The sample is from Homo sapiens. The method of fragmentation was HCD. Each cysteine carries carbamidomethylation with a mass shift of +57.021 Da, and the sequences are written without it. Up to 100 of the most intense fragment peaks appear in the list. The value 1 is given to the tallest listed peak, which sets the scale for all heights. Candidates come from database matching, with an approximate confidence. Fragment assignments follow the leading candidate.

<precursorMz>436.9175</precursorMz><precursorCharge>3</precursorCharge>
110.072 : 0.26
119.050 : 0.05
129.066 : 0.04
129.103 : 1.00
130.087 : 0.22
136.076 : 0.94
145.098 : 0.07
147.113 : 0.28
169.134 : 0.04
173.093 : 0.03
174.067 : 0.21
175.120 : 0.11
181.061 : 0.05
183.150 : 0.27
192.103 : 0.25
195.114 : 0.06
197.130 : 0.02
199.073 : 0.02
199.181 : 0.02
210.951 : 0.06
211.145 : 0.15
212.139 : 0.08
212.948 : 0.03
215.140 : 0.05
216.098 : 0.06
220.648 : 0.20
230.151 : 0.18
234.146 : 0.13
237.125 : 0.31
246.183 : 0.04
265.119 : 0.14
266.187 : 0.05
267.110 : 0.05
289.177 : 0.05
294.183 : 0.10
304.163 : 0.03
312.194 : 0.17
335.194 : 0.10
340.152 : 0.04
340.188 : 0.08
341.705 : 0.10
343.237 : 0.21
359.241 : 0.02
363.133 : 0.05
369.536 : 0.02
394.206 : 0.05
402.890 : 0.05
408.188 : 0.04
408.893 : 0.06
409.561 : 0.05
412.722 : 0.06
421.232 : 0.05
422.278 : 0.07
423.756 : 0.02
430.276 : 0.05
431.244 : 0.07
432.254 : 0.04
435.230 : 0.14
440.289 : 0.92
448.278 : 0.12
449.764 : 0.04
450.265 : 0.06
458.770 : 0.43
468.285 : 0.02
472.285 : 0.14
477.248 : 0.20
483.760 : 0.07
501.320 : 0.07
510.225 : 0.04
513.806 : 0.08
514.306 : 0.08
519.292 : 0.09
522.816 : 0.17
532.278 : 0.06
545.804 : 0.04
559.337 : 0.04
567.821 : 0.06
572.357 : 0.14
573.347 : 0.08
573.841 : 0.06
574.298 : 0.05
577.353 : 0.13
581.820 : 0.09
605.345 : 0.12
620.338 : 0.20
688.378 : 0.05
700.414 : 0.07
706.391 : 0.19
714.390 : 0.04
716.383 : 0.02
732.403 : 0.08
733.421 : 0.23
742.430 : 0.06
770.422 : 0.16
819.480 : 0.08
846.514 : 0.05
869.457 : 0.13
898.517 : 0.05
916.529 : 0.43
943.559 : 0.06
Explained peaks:
m/z 110.072: immonium H
m/z 129.103: y1-H2O
m/z 130.087: y1-NH3
m/z 136.076: immonium Y
m/z 147.113: y1
m/z 169.134: internal-PV-CO
m/z 183.150: internal-PL-CO
m/z 195.114: internal-PP
m/z 197.130: internal-PV
m/z 211.145: internal-PL
m/z 212.139: internal-TK-H2O
m/z 220.648: y4(2+)
m/z 230.151: internal-TK
m/z 237.125: a2
m/z 246.183: y2
m/z 265.119: b2
m/z 267.110: internal-EH
m/z 289.177: y5(2+)
m/z 294.183: internal-PPV
m/z 340.188: internal-PLE
m/z 343.237: y3
m/z 422.278: y4-H2O
m/z 431.244: p-NH3(3+)
m/z 435.230: b7(2+)
m/z 440.289: y4
m/z 449.764: y8-H2O(2+)
m/z 458.770: y8(2+)
m/z 468.285: internal-KPLE
m/z 477.248: internal-PLEH
m/z 483.760: b8(2+)
m/z 513.806: y9-H2O(2+)
m/z 514.306: y9-NH3(2+)
m/z 522.816: y9(2+)
m/z 532.278: b9(2+)
m/z 573.347: y10(2+)
m/z 574.298: internal-PLEHP
m/z 577.353: y5
m/z 581.820: b10(2+)
m/z 688.378: y6-H2O
m/z 706.391: y6
m/z 714.390: b6-H2O
m/z 732.403: b6
m/z 819.480: y7
m/z 869.457: b7
m/z 898.517: y8-H2O
m/z 916.529: y8
Best hit: YTKPLEHPPVK [very high]
PTMs: none
Monoisotopic mass: 1307.7238 Da
Explained intensity: 67%
Backbone bonds with an ion: 10 of 10
Taxon: Homo sapiens
Observed mass: 1307.731 Da